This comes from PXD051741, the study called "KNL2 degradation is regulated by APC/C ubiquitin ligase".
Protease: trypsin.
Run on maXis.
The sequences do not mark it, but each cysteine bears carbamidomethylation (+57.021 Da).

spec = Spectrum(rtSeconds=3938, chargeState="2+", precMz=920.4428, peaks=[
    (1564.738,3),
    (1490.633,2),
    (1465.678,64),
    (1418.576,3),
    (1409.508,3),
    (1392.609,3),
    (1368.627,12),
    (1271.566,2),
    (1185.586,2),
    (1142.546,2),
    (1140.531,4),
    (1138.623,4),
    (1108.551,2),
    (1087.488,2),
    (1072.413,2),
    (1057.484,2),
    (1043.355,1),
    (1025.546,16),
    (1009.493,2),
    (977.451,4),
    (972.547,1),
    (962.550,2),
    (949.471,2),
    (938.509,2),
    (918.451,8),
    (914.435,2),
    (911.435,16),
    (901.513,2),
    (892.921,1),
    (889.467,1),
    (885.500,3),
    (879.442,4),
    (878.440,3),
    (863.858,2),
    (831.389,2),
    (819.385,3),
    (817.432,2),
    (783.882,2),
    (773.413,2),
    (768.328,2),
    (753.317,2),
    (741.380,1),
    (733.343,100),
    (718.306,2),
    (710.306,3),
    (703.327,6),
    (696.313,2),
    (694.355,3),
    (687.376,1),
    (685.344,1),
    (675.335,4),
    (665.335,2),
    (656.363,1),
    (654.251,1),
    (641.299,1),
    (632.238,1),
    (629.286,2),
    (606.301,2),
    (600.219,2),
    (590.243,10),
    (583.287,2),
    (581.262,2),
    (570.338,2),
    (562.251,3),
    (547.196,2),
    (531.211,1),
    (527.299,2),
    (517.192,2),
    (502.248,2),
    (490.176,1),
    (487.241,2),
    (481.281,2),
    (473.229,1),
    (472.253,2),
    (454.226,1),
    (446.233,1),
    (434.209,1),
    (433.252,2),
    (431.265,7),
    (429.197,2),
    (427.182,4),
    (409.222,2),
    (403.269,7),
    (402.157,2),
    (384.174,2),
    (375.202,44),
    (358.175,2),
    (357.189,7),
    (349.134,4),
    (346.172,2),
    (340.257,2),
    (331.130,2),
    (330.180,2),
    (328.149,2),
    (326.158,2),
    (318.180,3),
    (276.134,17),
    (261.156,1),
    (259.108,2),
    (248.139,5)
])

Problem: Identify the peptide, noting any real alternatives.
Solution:
1) QFVPPMMESVLGDYAR (0.99)

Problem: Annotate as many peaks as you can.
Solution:
248.139 → a2
259.108 → b2-NH3
276.134 → b2
357.189 → b3-H2O
358.175 → b3-NH3
375.202 → b3
409.222 → y3
472.253 → b4
562.251 → y10-NH3 2+
581.262 → y5
694.355 → y6
733.343 → y13 2+
831.389 → b7
911.435 → precursor-H2O 2+
1009.493 → y9
1140.531 → y10
1271.566 → y11
1368.627 → y12
1465.678 → y13
1564.738 → y14
Likely interfering peptide: IFGLPDDDNTEDSAQDS [z=2] - b3 318.180, y3 349.134, b4 431.265, b14 1490.633